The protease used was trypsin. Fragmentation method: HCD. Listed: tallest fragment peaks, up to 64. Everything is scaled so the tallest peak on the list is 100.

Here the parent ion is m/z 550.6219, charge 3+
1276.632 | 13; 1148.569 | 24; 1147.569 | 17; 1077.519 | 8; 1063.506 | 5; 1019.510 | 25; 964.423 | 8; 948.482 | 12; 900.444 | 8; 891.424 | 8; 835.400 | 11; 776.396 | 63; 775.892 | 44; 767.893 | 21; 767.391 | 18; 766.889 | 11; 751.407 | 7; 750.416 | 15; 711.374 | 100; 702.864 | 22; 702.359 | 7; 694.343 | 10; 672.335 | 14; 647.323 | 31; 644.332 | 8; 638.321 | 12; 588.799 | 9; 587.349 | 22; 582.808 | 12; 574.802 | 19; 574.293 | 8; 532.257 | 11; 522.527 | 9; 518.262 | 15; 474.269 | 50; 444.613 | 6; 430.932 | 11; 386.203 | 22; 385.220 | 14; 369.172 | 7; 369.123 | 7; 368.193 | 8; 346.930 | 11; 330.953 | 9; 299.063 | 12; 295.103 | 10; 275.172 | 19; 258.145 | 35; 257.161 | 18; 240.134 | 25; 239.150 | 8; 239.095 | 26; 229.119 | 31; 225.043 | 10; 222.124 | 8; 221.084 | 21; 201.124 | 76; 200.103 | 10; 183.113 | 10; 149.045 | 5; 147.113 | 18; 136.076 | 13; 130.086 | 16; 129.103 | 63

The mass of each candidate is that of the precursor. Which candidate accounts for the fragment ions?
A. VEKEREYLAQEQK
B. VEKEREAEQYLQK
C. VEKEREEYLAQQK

The answer is VEKEREEYLAQQK, option C. In terms of matched b and y ions, the counts are 8 for A, 8 for B and 15 for C.

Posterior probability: 99%
Assigned peaks:
129.103  y_1-H2O
130.086  y_1-NH3
136.076  Y immonium
147.113  y_1
200.103  internal-AQ
201.124  a_2
229.119  b_2
257.161  y_2-H2O
258.145  y_2-NH3
275.172  y_2
385.220  y_3-H2O
386.203  b_6^2
474.269  y_4
532.257  b_8^2
574.293  y_9-NH3^2
582.808  y_9^2
587.349  y_5
588.799  b_9^2
638.321  y_10-H2O^2
647.323  y_10^2
702.864  y_11-NH3^2
711.374  y_11^2
750.416  y_6
766.889  y_12-H2O^2
767.391  y_12-H2O^2+i
767.893  y_12-H2O^2+2i
775.892  y_12^2
776.396  y_12^2+i
900.444  b_7
1063.506  b_8
1147.569  y_9-NH3